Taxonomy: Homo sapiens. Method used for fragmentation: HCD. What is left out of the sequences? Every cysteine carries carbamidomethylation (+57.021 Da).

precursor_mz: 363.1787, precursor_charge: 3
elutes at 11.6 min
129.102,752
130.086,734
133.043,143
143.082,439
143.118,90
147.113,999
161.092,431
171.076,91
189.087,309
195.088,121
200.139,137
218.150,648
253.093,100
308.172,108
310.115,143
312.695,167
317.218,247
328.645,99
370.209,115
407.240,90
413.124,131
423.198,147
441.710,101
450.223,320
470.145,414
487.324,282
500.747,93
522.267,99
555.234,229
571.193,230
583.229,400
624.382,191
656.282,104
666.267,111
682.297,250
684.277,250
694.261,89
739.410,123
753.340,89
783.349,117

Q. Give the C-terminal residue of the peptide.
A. K = lysine.

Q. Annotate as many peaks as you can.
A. 147.113 = y1, 218.150 = y2, 317.218 = y3, 487.324 = y5, 624.382 = y6, 312.695 = y6^2+, 739.410 = y7, 370.209 = y7^2+, 450.223 = y8^2+, 500.747 = y9^2+, 189.087 = b2, 129.102 = y1-H2O, 130.086 = y1-NH3, 200.139 = y2-H2O, 441.710 = y8-NH3^2+, 171.076 = b2-H2O, 161.092 = a2, 195.088 = int. HG, 253.093 = int. DH, 308.172 = int. HGI, 310.115 = int. DHG, 407.240 = int. HGIV, 413.124 = int. CDH, 423.198 = int. DHGI, 470.145 = int. CDHG, 133.043 = immonium C(cam)

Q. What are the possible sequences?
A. STCDHGIVAK
Confidence in the match: 99%

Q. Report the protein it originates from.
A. H/ACA ribonucleoprotein complex subunit DKC1 (DKC1, O60832), residues 356 to 365.